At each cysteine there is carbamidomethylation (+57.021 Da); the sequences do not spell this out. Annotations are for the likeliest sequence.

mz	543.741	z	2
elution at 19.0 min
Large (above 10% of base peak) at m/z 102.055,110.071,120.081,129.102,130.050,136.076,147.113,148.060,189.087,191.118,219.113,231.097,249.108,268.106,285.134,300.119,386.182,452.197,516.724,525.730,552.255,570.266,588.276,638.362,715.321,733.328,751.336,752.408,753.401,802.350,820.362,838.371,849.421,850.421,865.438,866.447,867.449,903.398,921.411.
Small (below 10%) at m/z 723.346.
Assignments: 148.060 y1+ +E, 249.108 y2+ +T, 802.350 y7+, 285.134 b2+ +FH, 386.182 b3+ +T, 588.276 b5+ +TT, 751.336 b6+ +Y, 838.371 b7+ +S, 130.050 y1-H2O+, 231.097 y2-H2O+, 570.266 b5-H2O+, 733.328 b6-H2O+, 820.362 b7-H2O+, 921.411 b8-H2O+, 723.346 a6+, 189.087 internal-ST, 102.055 imm E, 110.071 imm H, 120.081 imm F, 136.076 imm Y
Ranked matches:
- FHTTTYSTE, almost certain, 99%
Elemental formula: C48H67N11O18; Monoisotopic mass: 1085.4666 Da; Bonds covered: 6 of 8; Precursor neutral mass: 1085.467 Da; Specificity: one end was not made by the enzyme

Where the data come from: Recorded for this sample: run type: standard; material: synthetic tryptic peptide pool. Spectra were recorded on Orbitrap Fusion ETD using HCD fragmentation. The peptides are synthetic standards.